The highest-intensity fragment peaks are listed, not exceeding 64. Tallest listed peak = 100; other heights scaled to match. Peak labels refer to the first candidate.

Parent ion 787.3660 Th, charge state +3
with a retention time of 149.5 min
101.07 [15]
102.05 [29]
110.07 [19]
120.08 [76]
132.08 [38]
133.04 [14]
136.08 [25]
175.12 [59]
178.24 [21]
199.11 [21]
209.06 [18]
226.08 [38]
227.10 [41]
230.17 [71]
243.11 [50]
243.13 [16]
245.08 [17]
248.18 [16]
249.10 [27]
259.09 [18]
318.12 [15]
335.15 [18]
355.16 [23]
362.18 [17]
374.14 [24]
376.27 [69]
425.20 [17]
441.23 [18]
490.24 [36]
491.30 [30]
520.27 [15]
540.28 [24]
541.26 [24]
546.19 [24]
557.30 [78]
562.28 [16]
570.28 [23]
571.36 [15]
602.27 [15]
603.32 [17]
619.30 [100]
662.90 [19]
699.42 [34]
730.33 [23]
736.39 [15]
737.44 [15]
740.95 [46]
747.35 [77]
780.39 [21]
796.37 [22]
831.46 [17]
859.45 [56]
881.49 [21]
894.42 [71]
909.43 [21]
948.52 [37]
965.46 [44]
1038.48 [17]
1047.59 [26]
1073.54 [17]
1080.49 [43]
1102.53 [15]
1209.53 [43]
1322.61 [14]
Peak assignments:
- 101.07: Imm-Q
- 102.05: Imm-E
- 120.08: Imm-F
- 133.04: Imm-C(cam)
- 175.12: y1
- 226.08: b2-NH3
- 243.11: b2
- 318.12: y2-NH3
- 335.15: y2
- 355.16: internal QPE
- 425.20: internal PEPT
- 441.23: internal EPTI
- 562.28: y4
- 570.28: internal PTIEE
- 602.27: y5-NH3
- 619.30: y5
- 730.33: y6-NH3
- 747.35: y6
- 780.39: b7
- 894.42: y7
- 909.43: b8
- 965.46: y8
- 1038.48: b9
- 1080.49: y9
- 1209.53: y10
- 1322.61: y11
Candidate peptides:
1. NQPEPTIEEIEDAFQGNLC(cam)R (99%)
Chemical formula: C99H154N28O37S
Theoretical neutral mass: 2359.0750 Da
Protein: Xanthine dehydrogenase/oxidase (XDH, Q9MYW6)
Residues: 130-149
Protein's organism: Felis catus
Neutral mass: 2359.076 Da
Order not shown by the fragments: N1-Q2, P3-I7, N17-L18

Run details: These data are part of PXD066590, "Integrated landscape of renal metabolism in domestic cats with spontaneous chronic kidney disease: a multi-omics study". Sampled organism(s): Felis catus. Digested with trypsin. Instrument | Orbitrap Fusion Lumos.